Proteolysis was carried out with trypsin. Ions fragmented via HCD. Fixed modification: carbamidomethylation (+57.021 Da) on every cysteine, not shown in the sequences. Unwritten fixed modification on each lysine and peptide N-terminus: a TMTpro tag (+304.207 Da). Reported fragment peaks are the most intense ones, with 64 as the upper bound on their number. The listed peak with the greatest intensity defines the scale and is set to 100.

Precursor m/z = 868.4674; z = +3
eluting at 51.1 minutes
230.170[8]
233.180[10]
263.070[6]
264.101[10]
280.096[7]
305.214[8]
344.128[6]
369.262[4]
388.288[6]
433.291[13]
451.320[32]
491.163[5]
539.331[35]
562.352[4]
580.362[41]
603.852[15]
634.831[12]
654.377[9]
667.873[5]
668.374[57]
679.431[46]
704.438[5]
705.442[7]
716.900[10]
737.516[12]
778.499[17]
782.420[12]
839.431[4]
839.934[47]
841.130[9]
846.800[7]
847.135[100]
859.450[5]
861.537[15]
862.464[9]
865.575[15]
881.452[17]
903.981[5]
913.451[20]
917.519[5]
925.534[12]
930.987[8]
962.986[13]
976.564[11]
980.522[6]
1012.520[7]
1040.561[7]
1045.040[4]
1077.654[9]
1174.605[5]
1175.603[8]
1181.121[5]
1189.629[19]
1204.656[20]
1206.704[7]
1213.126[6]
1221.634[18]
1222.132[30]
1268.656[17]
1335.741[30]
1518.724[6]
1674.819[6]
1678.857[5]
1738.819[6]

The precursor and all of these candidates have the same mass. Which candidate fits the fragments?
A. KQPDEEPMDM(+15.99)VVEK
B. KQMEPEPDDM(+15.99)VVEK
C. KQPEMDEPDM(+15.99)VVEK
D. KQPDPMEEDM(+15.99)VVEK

KQPDEEPMDM(+15.99)VVEK, listed as A. Matched b and y ions stand at 26 for A, 17 for B, 17 for C and 19 for D.

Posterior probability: 0.99
Fragment matches: [(451.320, "y_1 +K"), (580.362, "y_2 +E"), (679.431, "y_3 +V"), (778.499, "y_4 +V"), (925.534, "y_5 +M(+15.99)"), (1040.561, "y_6 +D"), (1268.656, "y_8 +PM"), (634.831, "y_8++"), (1738.819, "y_12"), (737.516, "b_1 +K"), (369.262, "b_1++"), (865.575, "b_2 +Q"), (433.291, "b_2++"), (1077.654, "b_4 +PD"), (539.331, "b_4++"), (1206.704, "b_5 +E"), (603.852, "b_5++"), (1335.741, "b_6 +E"), (668.374, "b_6++"), (716.900, "b_7++ +P"), (782.420, "b_8++ +M"), (1678.857, "b_9 +D"), (839.934, "b_9++"), (913.451, "b_10++ +M(+15.99)"), (962.986, "b_11++ +V"), (1012.520, "b_12++ +V"), (562.352, "y_2-H2O"), (861.537, "y_5-CH4SO"), (976.564, "y_6-CH4SO"), (1204.656, "y_8-CH4SO"), (1674.819, "y_12-CH4SO"), (847.135, "parent-CH4SO+++"), (862.464, "parent-H2O+++"), (263.070, "DM(+15.99) internal"), (344.128, "PMD internal"), (491.163, "PMDM(+15.99) internal"), (305.214, "intact tag")]